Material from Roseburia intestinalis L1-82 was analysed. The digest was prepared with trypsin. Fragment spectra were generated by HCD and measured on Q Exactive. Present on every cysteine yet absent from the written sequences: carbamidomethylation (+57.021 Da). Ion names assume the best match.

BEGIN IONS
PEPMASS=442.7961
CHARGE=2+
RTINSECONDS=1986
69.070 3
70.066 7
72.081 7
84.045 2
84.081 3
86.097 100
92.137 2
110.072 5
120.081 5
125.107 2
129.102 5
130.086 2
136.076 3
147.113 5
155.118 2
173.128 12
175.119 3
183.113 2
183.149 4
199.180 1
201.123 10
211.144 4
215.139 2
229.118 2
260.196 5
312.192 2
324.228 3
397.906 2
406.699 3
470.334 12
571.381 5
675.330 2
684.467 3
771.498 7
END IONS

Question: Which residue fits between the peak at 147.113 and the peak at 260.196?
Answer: Observed 113.083, residue mass 113.084, matched to leucine or isoleucine (L/I).

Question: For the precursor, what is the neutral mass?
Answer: Subtract 1.00728 from the m/z and multiply the result by 2: 883.578 Da.

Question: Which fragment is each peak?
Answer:
  70.066 Imm-P
  84.081 Imm-K-NH3
  86.097 Imm-L/I
  129.102 y1-H2O
  130.086 y1-NH3
  147.113 y1
  173.128 a2
  183.113 b2-H2O
  183.149 int PI-CO
  201.123 b2
  211.144 int PI
  215.139 int IT
  260.196 y2
  312.192 int ITP
  324.228 int PIL
  470.334 y4
  571.381 y5
  684.467 y6
  771.498 y7

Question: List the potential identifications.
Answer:
1) LSITPILK | 0.99